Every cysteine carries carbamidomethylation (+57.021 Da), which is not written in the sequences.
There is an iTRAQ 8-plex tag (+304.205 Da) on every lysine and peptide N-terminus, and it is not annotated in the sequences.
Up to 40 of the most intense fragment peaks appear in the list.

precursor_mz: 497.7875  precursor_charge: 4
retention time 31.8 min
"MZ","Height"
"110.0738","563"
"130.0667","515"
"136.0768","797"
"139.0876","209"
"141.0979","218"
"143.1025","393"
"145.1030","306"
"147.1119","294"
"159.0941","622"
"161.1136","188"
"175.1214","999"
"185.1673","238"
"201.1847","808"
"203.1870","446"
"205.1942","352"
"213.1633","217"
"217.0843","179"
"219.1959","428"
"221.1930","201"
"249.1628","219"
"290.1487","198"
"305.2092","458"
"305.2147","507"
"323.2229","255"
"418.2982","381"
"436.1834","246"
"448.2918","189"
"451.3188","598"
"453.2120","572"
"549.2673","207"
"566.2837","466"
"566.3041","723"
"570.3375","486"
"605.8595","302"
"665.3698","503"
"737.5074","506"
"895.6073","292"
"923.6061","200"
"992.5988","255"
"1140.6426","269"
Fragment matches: y1 175.12, y2 290.15, y3 453.21, y4 566.28, y5 665.37, b1 737.51, b2 923.61, b4++ 570.34, b5++ 605.86, y3-NH3 436.18, y4-NH3 549.27, b3-H2O 992.60, a2 895.61, int. LV-CO 185.17, int. LV 213.16, int. SE 217.08, imm(Y) 136.08, imm(W) 159.09, cleaved tag 305.21
Candidate: KWSEALVLYDR (confidence 0.99)
Formula: C78[13C]14H146N22[15N]2O24; Monoisotopic mass: 1987.1352 Da; Mass error: -7.2 ppm; Bonds covered: 9 of 10; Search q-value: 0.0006; Protein match: Signal recognition particle subunit SRP68 (SRP68, A0ABI7XYM5); Position in protein: 647-657; Species: Felis catus; Order not fixed by the main ion series: S3-E4

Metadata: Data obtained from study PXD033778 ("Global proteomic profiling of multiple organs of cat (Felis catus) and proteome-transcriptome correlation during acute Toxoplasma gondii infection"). The sample originates from Felis catus. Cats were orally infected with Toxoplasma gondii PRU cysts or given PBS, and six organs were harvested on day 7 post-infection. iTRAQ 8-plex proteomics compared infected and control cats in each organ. Sample conditions: time: 7 days post-infection. Cleaved with trypsin. The spectra were recorded on TripleTOF 5600.